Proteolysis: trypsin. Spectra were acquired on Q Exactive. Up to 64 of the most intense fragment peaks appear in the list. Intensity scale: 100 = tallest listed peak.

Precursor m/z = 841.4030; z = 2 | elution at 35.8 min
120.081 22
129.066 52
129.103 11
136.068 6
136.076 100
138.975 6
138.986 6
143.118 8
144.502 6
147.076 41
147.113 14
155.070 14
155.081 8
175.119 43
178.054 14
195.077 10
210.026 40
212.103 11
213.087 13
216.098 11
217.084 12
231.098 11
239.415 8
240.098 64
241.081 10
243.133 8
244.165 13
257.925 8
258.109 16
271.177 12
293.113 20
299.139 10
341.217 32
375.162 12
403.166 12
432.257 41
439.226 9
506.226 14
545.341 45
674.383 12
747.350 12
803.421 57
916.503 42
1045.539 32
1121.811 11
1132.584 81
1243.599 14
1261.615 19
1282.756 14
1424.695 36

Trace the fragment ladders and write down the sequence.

With a charge of 2+, the precursor at m/z 841.4030 amounts to 1680.791 Da as a neutral molecule.

From a start of water plus a proton (19.018), the y ions read from the C-terminal end:
y1 175.119: +156.101 = R
y ion 432.257: +257.138 = possibly E + K, or R + T
y ion 545.341: +113.084 = L/I
y ion 674.383: +129.042 = E
y ion 803.421: +129.038 = E
y ion 916.503: +113.082 = L/I
y ion 1045.539: +129.036 = E
y ion 1132.584: +87.045 = S
y ion 1261.615: +129.031 = E
y ion 1424.695: +163.080 = Y
End of the y ladder to MH+: 257.10 = possibly A + W, or E + Q

Reading, N- to C-terminus: [257.10]YESELEEL[257.138]R (unresolved stretches are given as masses). Each L may be isoleucine.

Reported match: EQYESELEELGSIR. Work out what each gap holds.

257.10: EQ, 257.101 by calculation
257.138: GSI, 257.138 by calculation
The peptide's calculated mass is 1680.784 Da.

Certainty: confident, 99%
Explained peaks: 136.076 [imm(Y)] | 175.119 [y1] | 217.084 [internal ES] | 240.098 [b2-H2O] | 241.081 [b2-NH3] | 243.133 [internal EL] | 258.109 [b2] | 271.177 [y2-NH3] | 293.113 [internal YE] | 403.166 [b3-H2O] | 432.257 [y4] | 545.341 [y5] | 674.383 [y6] | 803.421 [y7] | 916.503 [y8] | 1045.539 [y9] | 1132.584 [y10] | 1243.599 [y11-H2O] | 1261.615 [y11] | 1424.695 [y12]